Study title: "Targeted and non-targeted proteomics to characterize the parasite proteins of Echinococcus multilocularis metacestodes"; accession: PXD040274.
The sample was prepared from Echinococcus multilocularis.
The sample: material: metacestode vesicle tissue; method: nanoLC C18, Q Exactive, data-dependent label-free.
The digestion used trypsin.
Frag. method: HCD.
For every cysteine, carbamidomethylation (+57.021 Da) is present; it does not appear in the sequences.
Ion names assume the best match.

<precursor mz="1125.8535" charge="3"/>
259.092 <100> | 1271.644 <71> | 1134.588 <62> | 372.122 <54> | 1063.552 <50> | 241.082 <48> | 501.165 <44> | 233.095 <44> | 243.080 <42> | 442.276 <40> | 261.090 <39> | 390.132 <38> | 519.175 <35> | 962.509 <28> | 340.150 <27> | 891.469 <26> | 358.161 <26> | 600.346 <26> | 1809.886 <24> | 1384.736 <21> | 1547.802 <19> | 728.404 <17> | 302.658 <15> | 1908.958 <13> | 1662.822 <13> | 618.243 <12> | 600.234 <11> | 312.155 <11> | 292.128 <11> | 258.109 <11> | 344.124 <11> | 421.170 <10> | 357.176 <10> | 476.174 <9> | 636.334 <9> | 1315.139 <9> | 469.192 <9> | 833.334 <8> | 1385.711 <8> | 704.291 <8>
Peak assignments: y(4)+ at 442.276, y(6)+ +GT at 600.346, y(7)+ +Q at 728.404, y(8)+ +Y at 891.469, y(9)+ +A at 962.509, y(10)+ +T at 1063.552, y(11)+ +A at 1134.588, y(12)+ +H at 1271.644, y(12)++ at 636.334, y(13)+ +L at 1384.736, y(14)+ +Y at 1547.802, y(15)+ +D at 1662.822, y(16)+ +F at 1809.886, y(17)+ +V at 1908.958, y(23)++ at 1315.139, b(2)+ +EM at 261.090, b(3)+ +E at 390.132, b(4)+ +E at 519.175, b(5)+ +V at 618.243, b(2)-H2O+ at 243.080, b(3)-H2O+ at 372.122, b(4)-H2O+ at 501.165, b(5)-H2O+ at 600.234, a(2)+ at 233.095, int EE-H2O at 241.082, int QE at 258.109, int EE at 259.092, int YQ at 292.128, int EEV-H2O at 340.150, int QEV at 357.176, int EEV at 358.161, int YQE at 421.170
Candidate: EMEEVESNYQEVVFDYLHATAYQGTPLGR, 0.99
Mods: none | Elemental formula: C149H219N37O51S | Monoisotopic mass: 3374.5401 Da | Mass error: -0.4 ppm | Explained intensity: 93% | Bond coverage: 18 of 28 | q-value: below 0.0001 | Residues the ladder does not order: E1-M2, S7-V12, G24-T25, P26-R29